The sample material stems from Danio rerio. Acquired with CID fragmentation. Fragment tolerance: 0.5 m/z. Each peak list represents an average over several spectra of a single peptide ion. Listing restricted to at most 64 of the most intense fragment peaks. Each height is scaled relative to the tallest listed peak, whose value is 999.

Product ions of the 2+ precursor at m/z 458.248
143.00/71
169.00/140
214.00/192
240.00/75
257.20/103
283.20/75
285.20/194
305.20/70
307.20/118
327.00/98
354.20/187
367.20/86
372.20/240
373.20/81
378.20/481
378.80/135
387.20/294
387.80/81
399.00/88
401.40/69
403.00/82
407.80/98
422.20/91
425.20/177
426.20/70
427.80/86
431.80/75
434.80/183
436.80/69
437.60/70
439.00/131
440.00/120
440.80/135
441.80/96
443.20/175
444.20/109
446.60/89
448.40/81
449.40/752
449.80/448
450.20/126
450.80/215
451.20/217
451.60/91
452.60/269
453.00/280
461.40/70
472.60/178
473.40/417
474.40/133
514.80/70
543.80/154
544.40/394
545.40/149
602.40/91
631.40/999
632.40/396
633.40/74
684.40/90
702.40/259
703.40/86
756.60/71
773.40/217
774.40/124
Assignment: AAAASAPAGTK - secure
Mods: none | Calculated mass: 914.4821 Da | Intensity explained: 57% | Bond coverage: 6 of 10 | Stretches of unproven order: P7-A8, G9-K11
What each peak is:
143.00/71 b2
169.00/140 n/a
214.00/192 b3
240.00/75 n/a
257.20/103 a4
283.20/75 n/a
285.20/194 b4
305.20/70 y3
307.20/118 n/a
327.00/98 n/a
354.20/187 b5-H2O
367.20/86 n/a
372.20/240 b5
373.20/81 b5 iso1
378.20/481 y9-H2O 2+
378.80/135 n/a
387.20/294 y9 2+
387.80/81 n/a
399.00/88 n/a
401.40/69 n/a
403.00/82 n/a
407.80/98 n/a
422.20/91 n/a
425.20/177 b6-H2O
426.20/70 b6-H2O iso1
427.80/86 n/a
431.80/75 n/a
434.80/183 n/a
436.80/69 n/a
437.60/70 n/a
439.00/131 n/a
440.00/120 n/a
440.80/135 n/a
441.80/96 n/a
443.20/175 b6
444.20/109 n/a
446.60/89 n/a
448.40/81 n/a
449.40/752 parent-H2O 2+
449.80/448 n/a
450.20/126 n/a
450.80/215 n/a
451.20/217 n/a
451.60/91 n/a
452.60/269 n/a
453.00/280 n/a
461.40/70 n/a
472.60/178 n/a
473.40/417 y5
474.40/133 y5 iso1
514.80/70 n/a
543.80/154 n/a
544.40/394 y6
545.40/149 y6 iso1
602.40/91 n/a
631.40/999 y7
632.40/396 y7 iso1
633.40/74 n/a
684.40/90 y8-H2O
702.40/259 y8
703.40/86 y8 iso1
756.60/71 n/a
773.40/217 y9
774.40/124 y9 iso1